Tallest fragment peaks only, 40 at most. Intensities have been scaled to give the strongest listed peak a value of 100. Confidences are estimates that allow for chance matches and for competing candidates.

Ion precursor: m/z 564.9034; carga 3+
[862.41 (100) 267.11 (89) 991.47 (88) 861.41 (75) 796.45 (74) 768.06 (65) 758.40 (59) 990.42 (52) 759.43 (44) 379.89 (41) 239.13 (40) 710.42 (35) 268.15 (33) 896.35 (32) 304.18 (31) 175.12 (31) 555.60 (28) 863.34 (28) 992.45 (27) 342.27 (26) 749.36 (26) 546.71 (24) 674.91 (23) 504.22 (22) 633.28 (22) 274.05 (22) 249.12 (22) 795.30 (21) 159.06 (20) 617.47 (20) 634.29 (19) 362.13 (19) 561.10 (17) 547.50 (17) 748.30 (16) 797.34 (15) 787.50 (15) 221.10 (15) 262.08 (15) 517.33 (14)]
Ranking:
#1 TGDADLSHTSSDDESR - 99%
PTMs: none; Calculated mass: 1691.6871 Da; Intensity explained: 29%; Bonds covered: 11 of 15; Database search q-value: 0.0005; Taxon: Homo sapiens; Observed mass: 1691.688 Da; Residues the ladder does not order: S10-E14
Fragment assignments: 159.06 = b2, 175.12 = y1, 262.08 = y2, 274.05 = b3, 517.33 = y9^2, 561.10 = y10^2, 617.47 = y11^2, 674.91 = y12^2, 710.42 = y13^2, 768.06 = y14^2, 787.50 = y15-H2O^2, 795.30 = y7, 796.45 = y15^2, 896.35 = y8

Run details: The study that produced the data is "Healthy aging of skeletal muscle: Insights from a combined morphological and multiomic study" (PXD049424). Sample from Homo sapiens. Recorded for this sample: material: skeletal muscle biopsy; clinical group: healthy (no neuromuscular disorder); extract: whole tissue protein lysate, tryptic digest. Protease used: trypsin. Peptides were fragmented with HCD and the spectra were recorded on Orbitrap Fusion Lumos. Expect fragment mass errors of up to 0.5 m/z.